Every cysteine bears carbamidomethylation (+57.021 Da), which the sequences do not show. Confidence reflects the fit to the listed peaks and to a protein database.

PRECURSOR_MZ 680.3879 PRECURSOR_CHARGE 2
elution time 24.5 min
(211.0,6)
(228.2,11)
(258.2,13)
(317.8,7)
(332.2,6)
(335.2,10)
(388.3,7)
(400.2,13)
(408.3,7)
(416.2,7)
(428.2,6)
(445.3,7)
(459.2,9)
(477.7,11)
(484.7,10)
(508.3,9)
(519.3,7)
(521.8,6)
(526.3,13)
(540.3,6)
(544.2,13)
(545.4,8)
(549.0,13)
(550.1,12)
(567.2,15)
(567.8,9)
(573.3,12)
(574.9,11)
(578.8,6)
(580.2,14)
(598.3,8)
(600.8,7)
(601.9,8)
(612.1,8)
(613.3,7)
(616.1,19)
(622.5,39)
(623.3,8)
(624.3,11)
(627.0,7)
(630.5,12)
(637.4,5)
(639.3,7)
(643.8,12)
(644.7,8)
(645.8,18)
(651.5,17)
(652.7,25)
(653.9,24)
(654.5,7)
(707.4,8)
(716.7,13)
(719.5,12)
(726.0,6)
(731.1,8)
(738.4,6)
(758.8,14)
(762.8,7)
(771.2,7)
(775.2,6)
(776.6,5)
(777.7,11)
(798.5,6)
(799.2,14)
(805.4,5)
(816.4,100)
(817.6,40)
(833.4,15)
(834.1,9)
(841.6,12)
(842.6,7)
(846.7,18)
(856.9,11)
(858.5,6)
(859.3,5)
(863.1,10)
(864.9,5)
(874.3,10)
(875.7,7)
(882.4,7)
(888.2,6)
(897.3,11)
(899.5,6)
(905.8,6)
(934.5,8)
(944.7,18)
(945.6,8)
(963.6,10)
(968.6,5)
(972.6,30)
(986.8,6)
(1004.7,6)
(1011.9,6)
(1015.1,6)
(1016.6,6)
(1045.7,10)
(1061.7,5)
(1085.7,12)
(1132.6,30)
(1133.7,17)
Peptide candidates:
* VQSTKPSLMIQK - almost certain, 99%
Formula: C59H106N16O18S
Calculated monoisotopic mass: 1358.7592 Da
Error: +1.5 ppm
Explained intensity: 33%
Specificity: one end was not made by the enzyme
Order not fixed by the main ion series: V1-Q2, S7-L8, Q11-K12
Fragment ions: 519.3 y4, 719.5 y6, 816.4 y7, 944.7 y8, 1045.7 y9, 1132.6 y10, 228.2 b2, 416.2 b4, 544.2 b5, 841.6 b8, 972.6 b9, 1085.7 b10, 258.2 y2-NH3, 798.5 y7-H2O, 211.0 b2-NH3, 526.3 b5-H2O, 817.6 y7 isotope, 842.6 b8 isotope, 945.6 y8 isotope, 1133.7 y10 isotope

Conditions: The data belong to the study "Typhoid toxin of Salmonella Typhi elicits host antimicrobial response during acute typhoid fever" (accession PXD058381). Derived from Homo sapiens. Experimental condition: material: blood plasma, immunodepleted of 14 abundant proteins. Protein digestion was performed with trypsin. The measurements used LTQ Orbitrap Elite as the mass spectrometer and CID for fragmentation. Fragments were measured at unit resolution, so match them within 0.5 m/z.